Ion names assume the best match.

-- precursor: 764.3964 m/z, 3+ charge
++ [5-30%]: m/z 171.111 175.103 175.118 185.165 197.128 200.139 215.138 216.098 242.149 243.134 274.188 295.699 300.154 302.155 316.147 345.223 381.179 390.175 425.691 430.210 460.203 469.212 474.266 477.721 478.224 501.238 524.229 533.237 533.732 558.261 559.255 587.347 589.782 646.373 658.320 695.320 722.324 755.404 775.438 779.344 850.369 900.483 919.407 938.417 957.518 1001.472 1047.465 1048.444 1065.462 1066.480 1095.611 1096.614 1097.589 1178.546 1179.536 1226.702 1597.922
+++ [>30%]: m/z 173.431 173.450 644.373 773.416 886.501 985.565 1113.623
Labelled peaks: 175.118 (y1 +R) | 274.188 (y2 +V) | 345.223 (y3 +A) | 474.266 (y4 +E) | 587.347 (y5 +L) | 644.373 (y6 +G) | 773.416 (y7 +E) | 886.501 (y8 +L) | 985.565 (y9 +V) | 1113.623 (y10 +Q) | 1226.702 (y11 +I) | 302.155 (b2 +[+42.0106]-MK) | 430.210 (b3 +Q) | 559.255 (b4 +E) | 722.324 (b5 +Y) | 779.344 (b6 +G) | 390.175 (b6++) | 850.369 (b7 +A) | 425.691 (b7++) | 469.212 (b8++ +S) | 1065.462 (b9 +Q) | 533.237 (b9++) | 1178.546 (b10 +I) | 589.782 (b10++) | 755.404 (y7-H2O) | 1095.611 (y10-H2O) | 1096.614 (y10-NH3) | 919.407 (b8-H2O) | 460.203 (b8-H2O++) | 1047.465 (b9-H2O) | 1048.444 (b9-NH3) | 524.229 (b9-H2O++) | 171.111 (int GL) | 215.138 (int LE-CO) | 216.098 (int SQ) | 242.149 (int QI) | 243.134 (int LE) | 300.154 (int LEG)
First choice: [+42.0106]-MKQEYGASQIQVLEGLEAVR
Estimated confidence: 0.99
Modified residues: acetylation on the N-terminus | Chemical formula: C99H163N27O33S | Theoretical neutral mass: 2290.1627 Da | Precursor error: +2.0 ppm | Matched intensity: 74% | Backbone bonds with an ion: 18 of 19 | Protein match: DNA gyrase subunit B (gyrB, Q18C89) | Position in protein: 1-20 | Taxon: Clostridioides difficile | Observed mass: 2290.167 Da

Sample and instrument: Organism of origin: Clostridioides difficile 630. RNA-binding proteins of Clostridium difficile strain 630 were captured from cell lysate with biotinylated bait RNAs on streptavidin beads and identified by mass spectrometry. Sample conditions: strain: 630; material: cell lysate; extract: RNA-bait pull-down eluate (streptavidin beads). Proteolysis: trypsin. Acquired on Orbitrap Fusion with HCD.